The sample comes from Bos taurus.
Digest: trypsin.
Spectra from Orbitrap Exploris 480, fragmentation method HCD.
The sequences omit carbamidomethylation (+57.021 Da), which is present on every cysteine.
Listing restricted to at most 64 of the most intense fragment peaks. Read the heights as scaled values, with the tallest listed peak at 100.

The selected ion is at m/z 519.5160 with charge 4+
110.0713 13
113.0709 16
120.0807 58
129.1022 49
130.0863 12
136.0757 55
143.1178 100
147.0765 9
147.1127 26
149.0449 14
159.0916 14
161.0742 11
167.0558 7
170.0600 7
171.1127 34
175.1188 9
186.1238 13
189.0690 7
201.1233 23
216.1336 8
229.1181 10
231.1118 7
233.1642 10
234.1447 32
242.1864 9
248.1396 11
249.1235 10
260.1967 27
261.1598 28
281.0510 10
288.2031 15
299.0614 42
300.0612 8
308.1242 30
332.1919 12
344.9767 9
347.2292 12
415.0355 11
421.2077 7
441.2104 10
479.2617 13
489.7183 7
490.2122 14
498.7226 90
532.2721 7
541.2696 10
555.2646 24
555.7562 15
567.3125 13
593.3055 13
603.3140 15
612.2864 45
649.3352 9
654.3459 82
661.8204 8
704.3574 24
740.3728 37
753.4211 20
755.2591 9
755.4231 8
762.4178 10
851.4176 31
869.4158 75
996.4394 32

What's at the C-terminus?
The residue is lysine (K).

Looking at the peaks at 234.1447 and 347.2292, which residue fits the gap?
A gap of 113.0845 fits leucine or isoleucine (L/I), residue mass 113.0841.

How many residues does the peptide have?
A total of 19 residues.

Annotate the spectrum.
147.1127 (y1 +K); 234.1447 (y2 +S); 347.2292 (y3 +I); 567.3125 (y5 +GY); 654.3459 (y6 +S); 753.4211 (y7 +V); 242.1864 (b2 +IK); 441.2104 (b8++); 996.4394 (b9 +D); 498.7226 (b9++); 555.2646 (b10++ +I); 612.2864 (b11++ +N); 661.8204 (b12++ +V); 129.1022 (y1-H2O); 130.0863 (y1-NH3); 216.1336 (y2-H2O); 489.7183 (b9-H2O++); 490.2122 (b9-NH3++); 308.1242 (SGY internal); 421.2077 (SGYI internal); 110.0713 (immonium H); 136.0757 (immonium Y)

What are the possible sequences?
1. IKHDSGDQDINVVSGYISK (prob. 99%)

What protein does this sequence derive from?
5'-nucleotidase (NT5E, Q05927), residues 516 to 534.

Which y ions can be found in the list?
y1, y2, y3, y5, y6 and y7.

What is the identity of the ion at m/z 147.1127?
The peak at m/z 147.1127 is the ion y1, which here means the last residue (K), charge 1+.